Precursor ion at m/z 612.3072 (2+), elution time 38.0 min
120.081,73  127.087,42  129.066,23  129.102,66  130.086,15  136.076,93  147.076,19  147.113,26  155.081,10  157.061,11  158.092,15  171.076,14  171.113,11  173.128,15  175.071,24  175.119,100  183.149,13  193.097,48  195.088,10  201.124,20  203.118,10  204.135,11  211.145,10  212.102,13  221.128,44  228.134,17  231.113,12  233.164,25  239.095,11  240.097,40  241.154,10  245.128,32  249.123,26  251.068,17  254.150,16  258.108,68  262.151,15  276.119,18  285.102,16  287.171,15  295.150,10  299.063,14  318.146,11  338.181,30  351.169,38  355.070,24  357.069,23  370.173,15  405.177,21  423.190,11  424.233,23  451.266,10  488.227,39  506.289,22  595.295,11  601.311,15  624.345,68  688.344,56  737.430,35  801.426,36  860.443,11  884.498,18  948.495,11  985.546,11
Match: SSTFISLHM[Oxidation]GK
Chance of being right: 99%
PTMs: oxidation on M9
Chemical formula: C53H86N14O17S
Monoisotopic mass: 1222.6016 Da
Precursor error: -1.4 ppm
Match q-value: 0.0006
From protein: phosphoenolpyruvate carboxykinase (ATP) (PTSG_03233, F2U4L5)
Protein's organism: Salpingoeca rosetta
Precursor neutral mass: 1222.600 Da
Assigned peaks: Imm-F (120.081); y(1)-H2O (129.102); y(1)-NH3 (130.086); a(2) (147.076); y(1) (147.113); b(2)-H2O (157.061); b(2) (175.071); y(2) (204.135); b(3)-H2O (258.108); b(3) (276.119); y(3)-CH4SO (287.171); int SLH (338.181); y(3) (351.169); b(4)-H2O (405.177); b(4) (423.190); y(4)-CH4SO (424.233); int ISLH (451.266); y(4) (488.227); y(5) (601.311); y(6)-CH4SO (624.345); y(6) (688.344); y(7)-CH4SO (737.430); y(7) (801.426); y(8)-CH4SO (884.498); y(8) (948.495); y(9)-CH4SO (985.546)

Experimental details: Cleaved with trypsin.